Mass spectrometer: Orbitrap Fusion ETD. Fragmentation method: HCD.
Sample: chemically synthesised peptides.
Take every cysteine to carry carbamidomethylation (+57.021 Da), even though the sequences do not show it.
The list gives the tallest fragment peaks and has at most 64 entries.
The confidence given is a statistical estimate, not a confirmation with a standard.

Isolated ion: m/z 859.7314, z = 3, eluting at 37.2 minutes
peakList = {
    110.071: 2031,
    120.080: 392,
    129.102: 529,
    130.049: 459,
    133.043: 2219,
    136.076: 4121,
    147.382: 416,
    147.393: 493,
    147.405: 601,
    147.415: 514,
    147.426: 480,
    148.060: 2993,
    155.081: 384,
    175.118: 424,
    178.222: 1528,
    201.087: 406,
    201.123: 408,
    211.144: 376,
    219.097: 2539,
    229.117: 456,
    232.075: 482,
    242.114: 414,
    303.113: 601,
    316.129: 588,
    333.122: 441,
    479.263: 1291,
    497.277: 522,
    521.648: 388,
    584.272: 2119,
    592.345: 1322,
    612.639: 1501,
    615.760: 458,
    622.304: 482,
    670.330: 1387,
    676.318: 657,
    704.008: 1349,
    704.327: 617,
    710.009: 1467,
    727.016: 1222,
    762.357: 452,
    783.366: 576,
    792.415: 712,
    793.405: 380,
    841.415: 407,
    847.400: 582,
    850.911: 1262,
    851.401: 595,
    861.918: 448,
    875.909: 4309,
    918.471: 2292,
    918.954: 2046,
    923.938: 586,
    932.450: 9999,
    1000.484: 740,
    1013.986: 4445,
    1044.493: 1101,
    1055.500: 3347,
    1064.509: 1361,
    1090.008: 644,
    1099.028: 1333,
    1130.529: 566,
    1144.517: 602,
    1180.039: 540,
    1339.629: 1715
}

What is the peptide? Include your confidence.
DILHLAEHDGTHPEQGLYTCAAE (prob. 0.99)

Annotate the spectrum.
148.06 (y1), 219.10 (y2), 229.12 (b2), 479.26 (b4), 592.35 (b5), 792.42 (b7), 1044.49 (b9), 1339.63 (b12), 670.33 (b12++), 783.37 (b14++), 847.40 (b15++), 875.91 (b16++), 932.45 (b17++), 1013.99 (b18++), 1064.51 (b19++), 1144.52 (b20++), 1180.04 (b21++), 130.05 (y1-H2O), 201.09 (y2-H2O), 923.94 (b17-NH3++), 1055.50 (b19-H2O++), 201.12 (a2), 232.08 (int. CA), 303.11 (int. CAA), 333.12 (int. TCA), 110.07 (immonium H), 133.04 (immonium C(cam)), 136.08 (immonium Y), 793.41 (b7 iso1)

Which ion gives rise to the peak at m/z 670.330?
Ion: b12++. m/z: 670.330. Corresponds to the first 12 residues (DILHLAEHDGTH), charge 2+.

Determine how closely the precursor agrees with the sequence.
Against the calculated m/z of 859.7273, the error is +4.7 ppm.

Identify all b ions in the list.
b2, b4, b5, b7, b9, b12, b14, b15, b16, b17, b18, b19, b20 and b21.

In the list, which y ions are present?
y1 and y2.